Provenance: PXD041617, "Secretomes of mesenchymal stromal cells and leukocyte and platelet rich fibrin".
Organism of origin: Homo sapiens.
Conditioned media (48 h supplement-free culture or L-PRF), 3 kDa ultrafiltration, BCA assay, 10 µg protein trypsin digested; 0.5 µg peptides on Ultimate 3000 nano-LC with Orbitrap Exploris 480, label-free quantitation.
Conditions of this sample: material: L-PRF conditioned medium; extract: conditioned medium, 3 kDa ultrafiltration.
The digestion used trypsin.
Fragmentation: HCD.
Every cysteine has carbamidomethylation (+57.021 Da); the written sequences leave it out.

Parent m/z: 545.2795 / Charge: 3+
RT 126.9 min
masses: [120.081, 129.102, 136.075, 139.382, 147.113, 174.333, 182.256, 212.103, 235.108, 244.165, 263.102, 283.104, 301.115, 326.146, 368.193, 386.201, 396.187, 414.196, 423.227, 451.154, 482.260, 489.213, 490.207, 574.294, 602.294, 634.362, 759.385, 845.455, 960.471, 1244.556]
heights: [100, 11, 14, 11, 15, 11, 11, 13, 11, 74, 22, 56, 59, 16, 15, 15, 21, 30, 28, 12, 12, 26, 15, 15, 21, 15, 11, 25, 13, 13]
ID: EGNLIFDPNNYLPK - confident, 99%
Elemental formula: C75H112N18O23; Error: +1.2 ppm; Matched intensity: 82%; Backbone bonds with an ion: 7 of 13; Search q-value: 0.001; Protein's organism: Homo sapiens; Neutral mass: 1632.817 Da; Peptide ends: one end was not made by the enzyme
Annotation: y1 147.113, y2 244.165, y5 634.362, y7 845.455, y7++ 423.227, y8 960.471, b3 301.115, b4 414.196, y1-H2O 129.102, b3-H2O 283.104, b4-H2O 396.187, a4 386.201, int PN 212.103, int FD-CO 235.108, int FD 263.102, int PNN 326.146, int PNNY 489.213, int PNNYL 602.294, F immonium 120.081, Y immonium 136.075